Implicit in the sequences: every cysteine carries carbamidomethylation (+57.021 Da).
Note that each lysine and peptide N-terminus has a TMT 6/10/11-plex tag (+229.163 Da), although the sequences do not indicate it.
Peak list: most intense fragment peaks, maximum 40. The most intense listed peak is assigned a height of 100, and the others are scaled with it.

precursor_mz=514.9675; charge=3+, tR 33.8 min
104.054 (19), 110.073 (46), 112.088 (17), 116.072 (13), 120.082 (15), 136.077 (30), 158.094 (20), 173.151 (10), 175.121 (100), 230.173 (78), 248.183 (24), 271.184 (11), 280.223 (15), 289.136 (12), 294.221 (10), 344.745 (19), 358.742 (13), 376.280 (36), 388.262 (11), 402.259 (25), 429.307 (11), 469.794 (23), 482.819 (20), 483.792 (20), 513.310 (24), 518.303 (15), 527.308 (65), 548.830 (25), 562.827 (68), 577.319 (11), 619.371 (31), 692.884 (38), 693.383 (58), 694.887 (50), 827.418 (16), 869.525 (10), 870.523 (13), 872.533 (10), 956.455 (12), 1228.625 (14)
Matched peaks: y1 +R 175.121, y5 577.319, y7 +SY 827.418, y8 +E 956.455, b1^2+ +K 294.221, b2^2+ +E 358.742, b3^2+ +S 402.259, b4^2+ +Y 483.792, b5^2+ +S 527.308, b6^2+ +A 562.827, b7^2+ +L 619.371, y1-NH3 158.094, y2-NH3 289.136, b5-H2O^2+ 518.303, immonium M 104.054, immonium R-NH3 112.088, immonium Y 136.077, cleaved tag 230.173
Putative peptide: KESYSALMR (confident)
Molecular formula: C62[13C]8H117N15[15N]2O19S
Precursor error: +10.7 ppm
Intensity explained: 53%
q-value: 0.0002
Precursor neutral mass: 1541.881 Da
Order not fixed by the main ion series: none

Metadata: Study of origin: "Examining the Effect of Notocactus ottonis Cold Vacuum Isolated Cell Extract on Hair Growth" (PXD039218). The sample: organism: Mus musculus; material: skin; treatment: vehicle (propylene glycol, ethanol, water); time: 1 week; fraction: 4. The sample was digested using trypsin. The measurements used Q Exactive as the mass spectrometer and HCD for fragmentation.